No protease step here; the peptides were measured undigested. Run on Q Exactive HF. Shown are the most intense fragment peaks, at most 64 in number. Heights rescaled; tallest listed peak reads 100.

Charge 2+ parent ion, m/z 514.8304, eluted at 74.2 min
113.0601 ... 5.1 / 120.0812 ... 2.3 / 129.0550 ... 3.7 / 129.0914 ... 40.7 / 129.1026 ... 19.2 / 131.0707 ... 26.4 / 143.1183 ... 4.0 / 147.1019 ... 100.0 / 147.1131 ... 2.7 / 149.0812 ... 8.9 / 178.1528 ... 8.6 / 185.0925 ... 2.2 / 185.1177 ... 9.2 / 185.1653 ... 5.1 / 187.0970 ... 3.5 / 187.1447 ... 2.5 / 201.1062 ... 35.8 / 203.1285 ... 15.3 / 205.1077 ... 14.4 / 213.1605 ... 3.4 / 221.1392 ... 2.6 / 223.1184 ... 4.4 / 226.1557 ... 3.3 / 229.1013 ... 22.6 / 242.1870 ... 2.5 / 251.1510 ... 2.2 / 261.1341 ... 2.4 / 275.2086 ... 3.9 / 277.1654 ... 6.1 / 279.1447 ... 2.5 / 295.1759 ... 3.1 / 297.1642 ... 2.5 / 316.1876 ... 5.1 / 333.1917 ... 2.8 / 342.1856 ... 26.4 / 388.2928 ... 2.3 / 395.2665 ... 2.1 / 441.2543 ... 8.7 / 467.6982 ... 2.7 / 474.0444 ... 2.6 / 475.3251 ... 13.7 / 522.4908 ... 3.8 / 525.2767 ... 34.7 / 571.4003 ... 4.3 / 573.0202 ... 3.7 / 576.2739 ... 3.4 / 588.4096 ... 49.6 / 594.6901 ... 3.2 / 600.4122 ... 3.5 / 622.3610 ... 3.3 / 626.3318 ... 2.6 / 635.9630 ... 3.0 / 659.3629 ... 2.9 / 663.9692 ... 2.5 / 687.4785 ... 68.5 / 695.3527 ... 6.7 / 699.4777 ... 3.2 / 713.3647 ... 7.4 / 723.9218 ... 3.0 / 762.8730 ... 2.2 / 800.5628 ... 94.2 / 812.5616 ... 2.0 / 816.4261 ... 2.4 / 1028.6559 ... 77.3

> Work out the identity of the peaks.
800.5628 = y_7, 1028.6559 = parent, 687.4785 = y_6, 588.4096 = y_5, 201.1062 = a_2, 342.1856 = b_3, 229.1013 = b_2, 129.1026 = y_1-H2O, 441.2543 = b_4, 275.2086 = y_2, 147.1131 = y_1, 388.2928 = y_3

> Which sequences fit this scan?
PMLVSLLKK (prob. 95%)

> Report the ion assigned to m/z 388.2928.
m/z 388.2928 is identified as y_3, representing the last 3 residues (LKK), charge 1+.